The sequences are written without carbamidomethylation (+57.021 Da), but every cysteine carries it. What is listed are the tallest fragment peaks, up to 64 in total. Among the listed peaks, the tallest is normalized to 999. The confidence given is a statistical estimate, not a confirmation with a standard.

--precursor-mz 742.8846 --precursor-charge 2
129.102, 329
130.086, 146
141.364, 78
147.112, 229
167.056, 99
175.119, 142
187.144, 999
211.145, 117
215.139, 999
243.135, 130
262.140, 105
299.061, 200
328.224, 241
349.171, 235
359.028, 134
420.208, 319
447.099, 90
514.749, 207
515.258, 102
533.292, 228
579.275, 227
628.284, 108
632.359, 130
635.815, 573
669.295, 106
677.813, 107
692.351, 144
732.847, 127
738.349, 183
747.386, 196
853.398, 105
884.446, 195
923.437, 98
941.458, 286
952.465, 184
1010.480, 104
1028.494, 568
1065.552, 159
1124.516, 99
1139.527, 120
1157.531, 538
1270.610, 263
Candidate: TLLESGHDVIASDK
Confidence in the match: 99%
Chemical formula: C63H105N17O24
Intensity explained: 82%
Cleavages seen: 13 of 13
Measured neutral mass: 1483.755 Da
Order not shown by the fragments: none
Peak identities: [(147.112, "y1"), (262.140, "y2"), (349.171, "y3"), (420.208, "y4"), (533.292, "y5"), (632.359, "y6"), (747.386, "y7"), (884.446, "y8"), (941.458, "y9"), (1028.494, "y10"), (514.749, "y10++"), (1157.531, "y11"), (579.275, "y11++"), (1270.610, "y12"), (635.815, "y12++"), (692.351, "y13++"), (215.139, "b2"), (328.224, "b3"), (853.398, "b8"), (952.465, "b9"), (1065.552, "b10"), (129.102, "y1-H2O"), (130.086, "y1-NH3"), (1010.480, "y10-H2O"), (1139.527, "y11-H2O"), (187.144, "a2"), (243.135, "int. LE")]

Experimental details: Sample source (organism): Bacillus atrophaeus ATCC 9372. The sample: strain: ATCC 9372; material: spores; extract: SDS-PAGE single band, trypsin digest. Enzyme used for proteolysis: trypsin. Data were collected on Q Exactive HF.